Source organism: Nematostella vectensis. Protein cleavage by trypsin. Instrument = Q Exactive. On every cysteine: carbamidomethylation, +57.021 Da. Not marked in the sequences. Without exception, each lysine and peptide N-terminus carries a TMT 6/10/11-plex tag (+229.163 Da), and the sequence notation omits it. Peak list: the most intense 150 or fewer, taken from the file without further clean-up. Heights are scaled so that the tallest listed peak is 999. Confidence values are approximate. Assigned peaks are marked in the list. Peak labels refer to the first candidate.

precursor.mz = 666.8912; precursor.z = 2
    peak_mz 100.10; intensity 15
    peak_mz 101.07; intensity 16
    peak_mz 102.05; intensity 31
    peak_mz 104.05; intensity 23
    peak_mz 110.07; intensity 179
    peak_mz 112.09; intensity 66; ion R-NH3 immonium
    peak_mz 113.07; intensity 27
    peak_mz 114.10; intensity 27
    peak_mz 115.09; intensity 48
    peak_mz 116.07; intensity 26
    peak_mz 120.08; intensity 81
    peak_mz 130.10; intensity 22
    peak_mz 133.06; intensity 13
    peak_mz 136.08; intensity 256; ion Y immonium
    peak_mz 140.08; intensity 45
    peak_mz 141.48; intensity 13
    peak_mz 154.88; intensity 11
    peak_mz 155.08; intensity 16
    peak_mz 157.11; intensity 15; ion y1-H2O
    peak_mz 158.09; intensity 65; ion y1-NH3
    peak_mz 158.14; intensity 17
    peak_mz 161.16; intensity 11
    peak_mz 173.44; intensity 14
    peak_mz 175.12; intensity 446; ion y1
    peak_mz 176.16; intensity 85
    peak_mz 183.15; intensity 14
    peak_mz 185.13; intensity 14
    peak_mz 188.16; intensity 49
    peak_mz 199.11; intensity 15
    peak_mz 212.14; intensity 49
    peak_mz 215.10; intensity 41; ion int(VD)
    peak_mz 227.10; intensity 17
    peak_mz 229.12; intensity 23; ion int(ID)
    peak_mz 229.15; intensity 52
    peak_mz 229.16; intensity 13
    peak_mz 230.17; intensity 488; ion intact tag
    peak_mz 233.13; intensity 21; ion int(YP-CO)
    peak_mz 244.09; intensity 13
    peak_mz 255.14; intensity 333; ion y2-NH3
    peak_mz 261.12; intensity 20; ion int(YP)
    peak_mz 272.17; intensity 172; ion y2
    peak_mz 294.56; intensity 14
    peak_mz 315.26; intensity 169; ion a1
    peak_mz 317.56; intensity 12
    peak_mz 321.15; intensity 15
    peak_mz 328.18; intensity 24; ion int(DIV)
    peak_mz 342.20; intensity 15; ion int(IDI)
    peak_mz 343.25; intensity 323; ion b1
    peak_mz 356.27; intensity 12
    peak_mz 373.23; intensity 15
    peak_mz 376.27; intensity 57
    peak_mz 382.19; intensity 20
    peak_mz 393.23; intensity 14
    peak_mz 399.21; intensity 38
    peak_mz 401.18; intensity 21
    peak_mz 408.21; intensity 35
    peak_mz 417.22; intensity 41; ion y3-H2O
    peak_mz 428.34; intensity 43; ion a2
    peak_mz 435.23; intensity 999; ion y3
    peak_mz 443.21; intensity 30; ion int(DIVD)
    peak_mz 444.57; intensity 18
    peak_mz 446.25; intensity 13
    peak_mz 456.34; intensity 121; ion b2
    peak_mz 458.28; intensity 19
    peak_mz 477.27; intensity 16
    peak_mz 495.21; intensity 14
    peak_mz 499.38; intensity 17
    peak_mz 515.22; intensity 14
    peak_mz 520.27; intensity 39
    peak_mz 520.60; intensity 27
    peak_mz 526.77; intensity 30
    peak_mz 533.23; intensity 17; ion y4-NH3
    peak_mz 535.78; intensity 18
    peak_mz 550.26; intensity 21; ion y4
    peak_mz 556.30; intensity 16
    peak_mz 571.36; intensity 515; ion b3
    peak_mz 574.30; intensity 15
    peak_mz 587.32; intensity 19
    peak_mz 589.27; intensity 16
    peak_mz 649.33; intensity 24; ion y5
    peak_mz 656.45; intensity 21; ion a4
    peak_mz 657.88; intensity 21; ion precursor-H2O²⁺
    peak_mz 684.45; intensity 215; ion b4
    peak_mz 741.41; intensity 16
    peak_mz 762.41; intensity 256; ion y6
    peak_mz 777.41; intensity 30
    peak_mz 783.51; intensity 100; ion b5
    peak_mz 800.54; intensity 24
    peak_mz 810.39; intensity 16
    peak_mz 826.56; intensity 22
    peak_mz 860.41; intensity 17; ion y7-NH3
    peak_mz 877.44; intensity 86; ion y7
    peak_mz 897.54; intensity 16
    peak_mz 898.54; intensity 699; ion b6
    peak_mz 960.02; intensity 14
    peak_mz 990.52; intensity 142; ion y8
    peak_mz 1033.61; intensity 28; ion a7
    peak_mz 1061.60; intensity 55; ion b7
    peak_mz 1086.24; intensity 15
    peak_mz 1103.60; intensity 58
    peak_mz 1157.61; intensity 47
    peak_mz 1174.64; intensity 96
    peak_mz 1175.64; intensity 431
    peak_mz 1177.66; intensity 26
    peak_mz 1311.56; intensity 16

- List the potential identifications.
  LIDIVDYPR
Reliability: 99%

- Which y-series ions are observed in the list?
  y1, y2, y3, y4, y5, y6, y7 and y8.

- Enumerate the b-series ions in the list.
  b1, b2, b3, b4, b5, b6 and b7.

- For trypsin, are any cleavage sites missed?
  The peptide contains none.